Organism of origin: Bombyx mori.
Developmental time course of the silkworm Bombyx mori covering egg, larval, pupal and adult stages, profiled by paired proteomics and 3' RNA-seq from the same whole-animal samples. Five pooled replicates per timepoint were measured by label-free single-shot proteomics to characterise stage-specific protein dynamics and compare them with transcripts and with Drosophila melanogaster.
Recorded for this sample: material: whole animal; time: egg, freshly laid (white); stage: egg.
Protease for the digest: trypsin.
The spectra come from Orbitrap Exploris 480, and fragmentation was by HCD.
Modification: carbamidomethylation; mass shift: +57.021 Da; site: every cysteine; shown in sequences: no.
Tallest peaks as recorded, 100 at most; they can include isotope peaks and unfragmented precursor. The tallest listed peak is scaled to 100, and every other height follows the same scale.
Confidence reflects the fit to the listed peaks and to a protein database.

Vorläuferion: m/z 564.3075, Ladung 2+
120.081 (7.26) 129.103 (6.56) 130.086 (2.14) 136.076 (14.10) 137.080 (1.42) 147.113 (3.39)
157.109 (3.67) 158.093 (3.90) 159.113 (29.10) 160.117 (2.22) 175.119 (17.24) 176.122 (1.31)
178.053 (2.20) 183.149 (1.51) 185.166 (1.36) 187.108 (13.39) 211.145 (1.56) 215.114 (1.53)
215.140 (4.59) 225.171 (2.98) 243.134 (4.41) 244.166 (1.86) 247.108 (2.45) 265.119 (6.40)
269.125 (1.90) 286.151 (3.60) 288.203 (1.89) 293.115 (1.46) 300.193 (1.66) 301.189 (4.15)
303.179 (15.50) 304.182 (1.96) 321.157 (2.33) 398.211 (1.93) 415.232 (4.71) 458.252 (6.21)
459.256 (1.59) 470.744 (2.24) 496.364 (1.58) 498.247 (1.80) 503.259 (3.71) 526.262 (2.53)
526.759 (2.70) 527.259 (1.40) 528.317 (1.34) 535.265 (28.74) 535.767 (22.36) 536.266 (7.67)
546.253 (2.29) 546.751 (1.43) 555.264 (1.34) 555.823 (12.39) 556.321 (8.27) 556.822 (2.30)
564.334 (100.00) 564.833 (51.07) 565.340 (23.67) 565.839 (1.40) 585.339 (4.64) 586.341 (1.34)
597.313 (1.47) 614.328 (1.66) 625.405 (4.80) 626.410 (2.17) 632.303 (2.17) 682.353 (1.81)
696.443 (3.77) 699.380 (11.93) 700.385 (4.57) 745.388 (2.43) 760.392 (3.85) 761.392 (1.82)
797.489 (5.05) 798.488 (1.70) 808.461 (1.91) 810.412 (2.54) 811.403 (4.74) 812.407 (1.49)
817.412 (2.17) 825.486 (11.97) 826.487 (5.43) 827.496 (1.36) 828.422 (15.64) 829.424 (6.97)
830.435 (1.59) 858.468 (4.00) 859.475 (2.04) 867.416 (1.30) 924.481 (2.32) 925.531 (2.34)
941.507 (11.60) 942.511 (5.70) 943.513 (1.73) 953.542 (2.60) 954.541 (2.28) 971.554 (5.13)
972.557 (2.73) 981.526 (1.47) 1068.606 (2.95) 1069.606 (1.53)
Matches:
  SVIENGINGPK [99%]
PTMs: none; Calculated monoisotopic mass: 1126.5982 Da; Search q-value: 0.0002; Residues the ladder does not order: S1-V2
Matched peaks:
159.113  a2
828.422  y8
187.108  b2
699.380  y7
941.507  y9
829.424  y8 13C
129.103  y1-H2O
942.511  y9 13C
811.403  y8-NH3
415.232  y4
585.339  y6
700.385  y7 13C
301.189  y3
147.113  y1
924.481  y9-NH3
160.117  a2 13C
130.086  y1-NH3
269.125  internal NGP
244.166  y2
682.353  y7-NH3
943.513  y9 13C2
300.193  b3
830.435  y8 13C2
812.407  y8-NH3 13C
528.317  y5
586.341  y6 13C
867.416  b9-NH3
Likely interfering peptide: RLLIEAEQR (2+), giving y1 175.119, y2 303.179, b4 496.364, y4 503.259, b5 625.405, y5 632.303, b6 696.443, y6 745.388, b7 825.486, y7 858.468, b8 953.542, y8 971.554